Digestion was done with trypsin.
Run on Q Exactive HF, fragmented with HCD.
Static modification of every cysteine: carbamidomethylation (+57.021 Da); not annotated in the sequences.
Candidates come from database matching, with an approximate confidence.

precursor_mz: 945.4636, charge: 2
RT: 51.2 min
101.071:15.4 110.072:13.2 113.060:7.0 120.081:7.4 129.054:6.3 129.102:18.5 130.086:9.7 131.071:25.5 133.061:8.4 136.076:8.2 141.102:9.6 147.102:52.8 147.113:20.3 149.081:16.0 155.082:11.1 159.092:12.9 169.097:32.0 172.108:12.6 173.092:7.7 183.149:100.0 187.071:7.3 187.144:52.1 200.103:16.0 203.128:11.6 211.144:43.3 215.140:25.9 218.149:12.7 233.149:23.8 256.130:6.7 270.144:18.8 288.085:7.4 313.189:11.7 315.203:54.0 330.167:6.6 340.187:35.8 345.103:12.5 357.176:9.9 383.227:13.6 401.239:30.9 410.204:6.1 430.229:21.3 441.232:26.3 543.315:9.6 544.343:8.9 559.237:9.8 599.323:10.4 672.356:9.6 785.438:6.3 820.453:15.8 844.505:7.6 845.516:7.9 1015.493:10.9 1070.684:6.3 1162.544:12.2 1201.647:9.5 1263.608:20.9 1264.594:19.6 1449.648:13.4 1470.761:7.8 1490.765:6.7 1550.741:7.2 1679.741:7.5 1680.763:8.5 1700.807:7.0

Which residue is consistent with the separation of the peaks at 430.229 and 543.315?
Taking the difference yields 113.086, in agreement with leucine or isoleucine (L/I), residue mass 113.084.

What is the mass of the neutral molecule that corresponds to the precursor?
1888.913 Da, calculated as (m/z − 1.00728) × 2.

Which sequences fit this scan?
PIETWTFDDIEIDPAK (0.99)

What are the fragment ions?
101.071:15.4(?) 110.072:13.2(?) 113.060:7.0(?) 120.081:7.4(imm(F)) 129.054:6.3(?) 129.102:18.5(y1-H2O) 130.086:9.7(y1-NH3) 131.071:25.5(?) 133.061:8.4(?) 136.076:8.2(?) 141.102:9.6(?) 147.102:52.8(?) 147.113:20.3(y1) 149.081:16.0(?) 155.082:11.1(?) 159.092:12.9(imm(W)) 169.097:32.0(?) 172.108:12.6(?) 173.092:7.7(?) 183.149:100.0(a2) 187.071:7.3(?) 187.144:52.1(?) 200.103:16.0(?) 203.128:11.6(?) 211.144:43.3(b2) 215.140:25.9(?) 218.149:12.7(y2) 233.149:23.8(?) 256.130:6.7(?) 270.144:18.8(?) 288.085:7.4(?) 313.189:11.7(?) 315.203:54.0(y3) 330.167:6.6(?) 340.187:35.8(b3) 345.103:12.5(?) 357.176:9.9(?) 383.227:13.6(?) 401.239:30.9(?) 410.204:6.1(?) 430.229:21.3(y4) 441.232:26.3(b4) 543.315:9.6(y5) 544.343:8.9(?) 559.237:9.8(?) 599.323:10.4(?) 672.356:9.6(y6) 785.438:6.3(y7) 820.453:15.8(?) 844.505:7.6(?) 845.516:7.9(?) 1015.493:10.9(y9) 1070.684:6.3(?) 1162.544:12.2(?) 1201.647:9.5(?) 1263.608:20.9(y11) 1264.594:19.6(?) 1449.648:13.4(?) 1470.761:7.8(?) 1490.765:6.7(?) 1550.741:7.2(y13) 1679.741:7.5(?) 1680.763:8.5(?) 1700.807:7.0(?)